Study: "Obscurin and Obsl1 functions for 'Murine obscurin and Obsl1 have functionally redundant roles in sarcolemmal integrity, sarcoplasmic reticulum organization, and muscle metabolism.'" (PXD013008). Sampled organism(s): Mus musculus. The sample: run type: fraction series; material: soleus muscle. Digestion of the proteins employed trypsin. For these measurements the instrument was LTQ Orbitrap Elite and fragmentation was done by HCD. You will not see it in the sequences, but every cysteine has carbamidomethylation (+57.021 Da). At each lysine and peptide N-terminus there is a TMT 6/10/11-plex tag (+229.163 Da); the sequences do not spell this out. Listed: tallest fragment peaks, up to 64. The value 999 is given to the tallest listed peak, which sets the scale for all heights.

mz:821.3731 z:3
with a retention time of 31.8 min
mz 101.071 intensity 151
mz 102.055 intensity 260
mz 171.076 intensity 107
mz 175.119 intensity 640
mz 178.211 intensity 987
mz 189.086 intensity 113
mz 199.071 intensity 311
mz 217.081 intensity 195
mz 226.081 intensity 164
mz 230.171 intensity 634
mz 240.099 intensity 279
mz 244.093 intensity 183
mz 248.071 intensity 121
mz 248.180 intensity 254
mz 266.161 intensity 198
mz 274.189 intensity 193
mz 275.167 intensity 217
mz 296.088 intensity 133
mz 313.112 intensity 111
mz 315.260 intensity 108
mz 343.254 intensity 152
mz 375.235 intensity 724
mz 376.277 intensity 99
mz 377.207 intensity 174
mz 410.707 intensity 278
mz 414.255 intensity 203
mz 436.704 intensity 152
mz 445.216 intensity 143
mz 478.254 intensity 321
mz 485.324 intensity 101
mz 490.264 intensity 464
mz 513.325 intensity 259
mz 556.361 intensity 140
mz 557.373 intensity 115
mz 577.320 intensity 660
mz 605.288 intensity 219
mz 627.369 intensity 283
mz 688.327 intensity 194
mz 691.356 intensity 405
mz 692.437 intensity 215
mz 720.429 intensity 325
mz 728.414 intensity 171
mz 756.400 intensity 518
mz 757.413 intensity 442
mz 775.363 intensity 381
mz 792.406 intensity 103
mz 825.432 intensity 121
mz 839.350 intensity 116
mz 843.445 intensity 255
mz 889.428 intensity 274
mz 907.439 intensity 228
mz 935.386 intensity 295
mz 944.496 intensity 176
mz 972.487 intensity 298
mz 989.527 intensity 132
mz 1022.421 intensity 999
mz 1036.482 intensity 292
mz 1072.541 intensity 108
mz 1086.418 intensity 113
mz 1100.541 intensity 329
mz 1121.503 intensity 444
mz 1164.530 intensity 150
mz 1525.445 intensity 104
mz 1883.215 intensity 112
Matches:
  M[+15.9949]TVNESEQLVSCSM[+15.9949]DDTVR (99%)
Formula: C94[13C]4H165N26[15N]O40S3; Theoretical neutral mass: 2461.0974 Da; Precursor error: +0.0 ppm; Bonds covered: 14 of 18; Source protein: WD repeat-containing protein 1 (Wdr1, O88342); Organism: Mus musculus; Neutral mass: 2461.097 Da
Annotation:
m/z 101.071: immonium Q
m/z 102.055: immonium E
m/z 175.119: y1
m/z 230.171: tag ion
m/z 274.189: y2
m/z 375.235: y3
m/z 377.207: b1
m/z 414.255: b2-CH4SO
m/z 478.254: b2
m/z 490.264: y4
m/z 513.325: b3-CH4SO
m/z 577.320: b3
m/z 605.288: y5
m/z 627.369: b4-CH4SO
m/z 688.327: y6-CH4SO
m/z 691.356: b4
m/z 775.363: y7-CH4SO
m/z 839.350: y7
m/z 843.445: b6-CH4SO
m/z 889.428: b6-H2O
m/z 907.439: b6
m/z 935.386: y8-CH4SO
m/z 972.487: b7-CH4SO
m/z 1022.421: y9-CH4SO
m/z 1036.482: b7
m/z 1086.418: y9
m/z 1100.541: b8-CH4SO
m/z 1164.530: b8